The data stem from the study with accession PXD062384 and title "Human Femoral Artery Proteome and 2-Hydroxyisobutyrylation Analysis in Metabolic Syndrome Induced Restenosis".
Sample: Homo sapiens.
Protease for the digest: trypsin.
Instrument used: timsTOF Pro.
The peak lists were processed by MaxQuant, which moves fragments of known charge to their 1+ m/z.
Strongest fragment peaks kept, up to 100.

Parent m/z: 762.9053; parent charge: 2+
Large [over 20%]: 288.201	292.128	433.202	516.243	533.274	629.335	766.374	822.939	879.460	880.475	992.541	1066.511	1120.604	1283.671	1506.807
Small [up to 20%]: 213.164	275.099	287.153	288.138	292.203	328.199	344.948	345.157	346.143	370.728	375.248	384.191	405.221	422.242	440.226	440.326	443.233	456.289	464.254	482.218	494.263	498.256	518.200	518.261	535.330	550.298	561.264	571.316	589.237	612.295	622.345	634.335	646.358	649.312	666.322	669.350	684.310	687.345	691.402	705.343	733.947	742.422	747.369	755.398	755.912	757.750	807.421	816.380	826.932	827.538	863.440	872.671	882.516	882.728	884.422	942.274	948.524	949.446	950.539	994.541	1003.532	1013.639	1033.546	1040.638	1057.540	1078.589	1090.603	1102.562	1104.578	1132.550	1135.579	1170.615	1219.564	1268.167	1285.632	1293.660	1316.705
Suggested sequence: QLYQILTDFDIR
Estimated probability: 0.99
Modified residues: none
Theoretical neutral mass: 1523.7984 Da
Share of listed intensity explained: 36%
Backbone bonds with an ion: 7 of 11
Protein match: Casein kinase II subunit alpha' (CSNK2A2, P19784)
Position in protein: 124-135
Measured neutral mass: 1523.796 Da
Labelled peaks: {"y6": 766.374, "y7": 879.460, "y8": 992.541, "y2": 288.201, "b4": 533.274, "b4-NH3": 516.243, "y10": 1283.671, "b5-NH3": 629.335, "y9": 1120.604, "y7^2": 440.226, "b3": 405.221, "b6-NH3": 742.422, "b5": 646.358, "b9-H2O": 1104.578, "y4": 550.298}